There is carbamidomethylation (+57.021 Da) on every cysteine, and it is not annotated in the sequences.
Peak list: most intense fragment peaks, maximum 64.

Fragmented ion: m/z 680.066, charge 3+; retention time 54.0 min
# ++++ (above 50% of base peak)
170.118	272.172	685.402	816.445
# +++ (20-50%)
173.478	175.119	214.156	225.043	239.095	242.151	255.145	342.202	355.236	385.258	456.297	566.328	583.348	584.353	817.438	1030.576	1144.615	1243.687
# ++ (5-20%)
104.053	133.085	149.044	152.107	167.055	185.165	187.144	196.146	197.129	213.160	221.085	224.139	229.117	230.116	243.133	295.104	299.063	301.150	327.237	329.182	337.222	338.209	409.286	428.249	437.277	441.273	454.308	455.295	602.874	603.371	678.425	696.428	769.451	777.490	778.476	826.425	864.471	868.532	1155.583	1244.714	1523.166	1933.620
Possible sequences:
1) QLIVELVVNK[hydroxyisobutyryl]MTQALPR: very likely, 90%
Molecular formula: C91H160N24O26S | Calculated monoisotopic mass: 2037.1656 Da | Intensity explained: 69% | Bond coverage: 15 of 16 | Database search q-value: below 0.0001 | Observed mass: 2037.176 Da | Residues whose order the peaks leave open: Q1-L2
Peak assignments: 175.12 y1, 272.17 y2, 385.26 y3, 456.30 y4, 584.35 y5, 685.40 y6, 816.45 y7, 1030.58 y8, 1144.62 y9, 1243.69 y10, 242.15 b2, 355.24 b3, 454.31 b4, 583.35 b5, 696.43 b6, 255.15 y2-NH3, 224.14 b2-H2O, 337.22 b3-H2O, 338.21 b3-NH3, 437.28 b4-NH3, 566.33 b5-NH3, 678.43 b6-H2O, 777.49 b7-H2O, 778.48 b7-NH3, 602.87 b10-H2O²⁺, 603.37 b10-NH3²⁺, 214.16 a2, 327.24 a3, 185.17 IV-CO internal, 213.16 IV internal, 229.12 VE internal, 230.12 TQ internal, 243.13 EL internal, 301.15 TQA internal, 329.18 NK[hydroxyisobutyryl] internal, 342.20 IVE internal, 441.27 VELV internal, 104.05 immonium M

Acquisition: Sample: Mus musculus. Brain tissue lysed in 8 M urea, reduced, alkylated, trypsin digested; lactylpeptides enriched with pan anti-lactyllysine antibody beads; nanoLC (EASY-nLC 1000, 15 cm C18) on Q Exactive Plus, DDA top 12. Proteolysis was carried out with trypsin. Spectra from Q Exactive Plus, fragmentation method HCD.